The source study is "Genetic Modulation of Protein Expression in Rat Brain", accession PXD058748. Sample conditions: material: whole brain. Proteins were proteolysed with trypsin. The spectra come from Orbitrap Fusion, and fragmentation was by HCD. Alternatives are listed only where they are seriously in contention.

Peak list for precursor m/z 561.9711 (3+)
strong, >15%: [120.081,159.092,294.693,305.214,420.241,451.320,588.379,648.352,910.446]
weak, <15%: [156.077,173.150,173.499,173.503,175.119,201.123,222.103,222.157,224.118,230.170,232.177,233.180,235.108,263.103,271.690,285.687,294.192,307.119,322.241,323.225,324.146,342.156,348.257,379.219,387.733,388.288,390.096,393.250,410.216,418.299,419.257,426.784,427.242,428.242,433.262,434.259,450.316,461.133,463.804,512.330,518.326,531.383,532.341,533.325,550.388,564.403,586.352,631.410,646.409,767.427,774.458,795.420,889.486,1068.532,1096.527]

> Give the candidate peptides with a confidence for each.
[TMTpro]-DLDFDWHK[TMTpro]
Estimated probability: 0.99

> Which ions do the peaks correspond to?
451.320 is y1, 588.379 is y2, 294.693 is y2^2, 774.458 is y3, 387.733 is y3^2, 889.486 is y4, 420.241 is b1, 533.325 is b2, 648.352 is b3, 795.420 is b4, 910.446 is b5, 1096.527 is b6, 379.219 is y3-NH3^2, 767.427 is a4, 1068.532 is a6, 235.108 is internal DF-CO, 263.103 is internal DF, 324.146 is internal WH, 120.081 is immonium F, 159.092 is immonium W, 305.214 is tag ion

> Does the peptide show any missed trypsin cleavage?
None.

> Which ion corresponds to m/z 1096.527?
The signal at m/z 1096.527 corresponds to b6, namely the first 6 residues (DLDFDW), charge 1+.